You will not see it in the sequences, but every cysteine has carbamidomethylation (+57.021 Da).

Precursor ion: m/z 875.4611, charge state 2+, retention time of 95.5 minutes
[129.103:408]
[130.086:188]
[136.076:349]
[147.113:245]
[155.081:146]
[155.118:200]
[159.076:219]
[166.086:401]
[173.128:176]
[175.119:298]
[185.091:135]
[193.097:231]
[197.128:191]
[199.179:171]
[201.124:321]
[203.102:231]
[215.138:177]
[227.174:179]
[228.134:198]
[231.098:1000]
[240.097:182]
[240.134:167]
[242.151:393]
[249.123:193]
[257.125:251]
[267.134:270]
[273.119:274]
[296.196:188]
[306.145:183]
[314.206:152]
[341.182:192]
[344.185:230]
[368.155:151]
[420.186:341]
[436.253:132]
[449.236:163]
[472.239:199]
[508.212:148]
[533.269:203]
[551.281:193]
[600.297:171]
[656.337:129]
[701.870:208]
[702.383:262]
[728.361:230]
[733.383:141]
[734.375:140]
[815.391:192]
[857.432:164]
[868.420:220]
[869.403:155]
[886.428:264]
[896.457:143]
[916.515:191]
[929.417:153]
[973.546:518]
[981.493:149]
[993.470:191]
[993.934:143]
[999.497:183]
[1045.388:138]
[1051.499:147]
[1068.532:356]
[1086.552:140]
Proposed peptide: TEIQQQSALSLLNGTF, near certain
PTMs: none
Formula: C76H124N20O27
Monoisotopic mass: 1748.8945 Da
Mass error: +7.5 ppm
Cleavages seen: 12 of 15
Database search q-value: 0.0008
Source protein: Signal recognition particle receptor subunit alpha (SRPRA, P08240)
Neutral mass: 1748.908 Da
Termini: one end was not made by the enzyme
Peak labels:
166.086  y1
267.134  y2
551.281  y5
231.098  b2
344.185  b3
472.239  b4
600.297  b5
728.361  b6
815.391  b7
886.428  b8
999.497  b9
1086.552  b10
249.123  y2-H2O
306.145  y3-H2O
420.186  y4-H2O
533.269  y5-H2O
733.383  y7-H2O
734.375  y7-NH3
868.420  b8-H2O
869.403  b8-NH3
981.493  b9-H2O
1068.532  b10-H2O
203.102  a2
159.076  int SA
173.128  int LS-CO
199.179  int LL-CO
201.124  int LS
227.174  int LL
228.134  int LN
242.151  int IQ
257.125  int QQ
273.119  int NGT
296.196  int LSL-H2O
314.206  int LSL

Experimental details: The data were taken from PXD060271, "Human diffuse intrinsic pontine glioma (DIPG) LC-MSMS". The sample was taken from Homo sapiens. Sample conditions: material: cells; extract: anti-Flag immunoprecipitation. Peptides were generated by digestion with trypsin. Instrument = Q Exactive HF; fragmentation = HCD.